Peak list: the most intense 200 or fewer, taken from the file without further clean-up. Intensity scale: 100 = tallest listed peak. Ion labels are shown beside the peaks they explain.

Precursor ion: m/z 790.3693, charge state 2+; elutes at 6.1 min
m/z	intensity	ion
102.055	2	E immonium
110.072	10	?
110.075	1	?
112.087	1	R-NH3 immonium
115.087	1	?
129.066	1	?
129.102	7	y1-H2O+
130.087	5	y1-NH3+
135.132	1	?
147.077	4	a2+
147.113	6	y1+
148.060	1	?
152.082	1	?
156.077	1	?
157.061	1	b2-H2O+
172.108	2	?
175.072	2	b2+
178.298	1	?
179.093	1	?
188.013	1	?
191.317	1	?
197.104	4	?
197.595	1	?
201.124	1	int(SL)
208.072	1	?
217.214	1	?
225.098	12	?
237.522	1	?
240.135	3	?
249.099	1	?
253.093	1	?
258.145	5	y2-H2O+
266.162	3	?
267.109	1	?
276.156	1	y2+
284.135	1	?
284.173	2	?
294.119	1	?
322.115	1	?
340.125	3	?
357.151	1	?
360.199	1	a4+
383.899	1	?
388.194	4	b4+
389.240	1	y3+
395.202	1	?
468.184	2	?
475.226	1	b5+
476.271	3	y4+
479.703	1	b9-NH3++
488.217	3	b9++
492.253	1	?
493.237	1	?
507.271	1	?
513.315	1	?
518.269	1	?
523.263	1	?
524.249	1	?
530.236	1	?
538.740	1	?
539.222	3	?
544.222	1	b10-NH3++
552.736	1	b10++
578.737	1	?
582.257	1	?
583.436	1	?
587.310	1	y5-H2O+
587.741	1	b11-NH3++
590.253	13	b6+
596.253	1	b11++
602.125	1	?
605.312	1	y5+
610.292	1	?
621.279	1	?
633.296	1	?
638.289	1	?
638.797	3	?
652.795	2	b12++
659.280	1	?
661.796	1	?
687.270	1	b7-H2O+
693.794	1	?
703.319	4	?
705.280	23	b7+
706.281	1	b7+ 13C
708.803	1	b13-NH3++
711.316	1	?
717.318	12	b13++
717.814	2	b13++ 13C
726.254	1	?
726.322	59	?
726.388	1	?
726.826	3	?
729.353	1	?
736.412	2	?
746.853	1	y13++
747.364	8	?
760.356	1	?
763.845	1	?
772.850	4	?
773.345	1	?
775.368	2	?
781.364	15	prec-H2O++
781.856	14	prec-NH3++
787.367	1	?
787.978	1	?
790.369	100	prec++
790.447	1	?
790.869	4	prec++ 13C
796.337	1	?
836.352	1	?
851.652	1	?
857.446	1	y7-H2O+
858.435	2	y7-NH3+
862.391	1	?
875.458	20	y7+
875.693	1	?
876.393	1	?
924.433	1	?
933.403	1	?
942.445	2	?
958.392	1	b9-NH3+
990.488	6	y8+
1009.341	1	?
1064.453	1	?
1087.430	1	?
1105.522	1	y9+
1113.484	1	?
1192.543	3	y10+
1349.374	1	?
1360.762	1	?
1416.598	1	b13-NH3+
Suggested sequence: SSGRSDDNRESLEK
Estimated probability: 0.99
Alternative assignments: none close
PTMs: none
Calculated mass: 1578.7234 Da
Mass error: +0.4 ppm
Intensity explained: 60%
Bonds covered: 11 of 13
Taxon: Mus musculus
Observed mass: 1578.724 Da
Order not shown by the fragments: G3-R4, N8-R9

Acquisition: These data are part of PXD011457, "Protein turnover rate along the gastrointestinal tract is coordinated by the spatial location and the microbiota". Sample: Mus musculus. Sample details: treatment: germ-free. The protease here was trypsin. Method used for fragmentation: HCD.